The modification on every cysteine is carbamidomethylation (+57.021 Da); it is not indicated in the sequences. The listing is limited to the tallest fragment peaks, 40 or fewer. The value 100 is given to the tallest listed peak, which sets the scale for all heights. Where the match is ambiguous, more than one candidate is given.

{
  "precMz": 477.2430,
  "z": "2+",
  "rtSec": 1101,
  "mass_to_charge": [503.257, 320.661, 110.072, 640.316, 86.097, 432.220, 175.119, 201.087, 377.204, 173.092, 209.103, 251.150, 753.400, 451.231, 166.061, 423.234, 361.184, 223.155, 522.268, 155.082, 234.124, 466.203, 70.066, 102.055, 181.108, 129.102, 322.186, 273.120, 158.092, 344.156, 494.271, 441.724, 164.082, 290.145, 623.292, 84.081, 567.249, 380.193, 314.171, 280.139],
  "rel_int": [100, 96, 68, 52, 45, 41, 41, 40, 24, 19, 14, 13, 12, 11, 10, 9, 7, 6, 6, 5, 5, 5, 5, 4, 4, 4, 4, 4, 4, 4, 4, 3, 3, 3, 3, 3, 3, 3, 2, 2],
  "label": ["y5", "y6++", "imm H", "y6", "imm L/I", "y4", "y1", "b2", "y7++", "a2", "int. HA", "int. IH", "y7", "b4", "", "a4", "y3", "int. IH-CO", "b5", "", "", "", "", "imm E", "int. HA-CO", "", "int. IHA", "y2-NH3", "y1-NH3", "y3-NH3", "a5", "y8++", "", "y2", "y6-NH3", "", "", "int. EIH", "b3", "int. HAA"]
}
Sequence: AEIHAAADR - secure, 99%
Mods: none
Chemical formula: C39H64N14O14
Error: -1.3 ppm
Explained intensity: 94%
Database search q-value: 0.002
Protein: Uncharacterized protein (WK57_22430, A0A105NE31)
Residues: 42-50
Residues the ladder does not order: none

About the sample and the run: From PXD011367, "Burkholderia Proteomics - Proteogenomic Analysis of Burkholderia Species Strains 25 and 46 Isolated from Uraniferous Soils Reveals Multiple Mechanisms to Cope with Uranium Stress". Source organism: Burkholderia sp. H5.7(2011). Conditions of this sample: strain: SRS-46; genome: SAMN08567954; material: cells; treatment: uranyl nitrate; dose: 1000 µM uranium; time: 1 day; medium: 4 M medium with 0.04% yeast extract. The digesting enzyme was trypsin. MS/MS acquired on Q Exactive.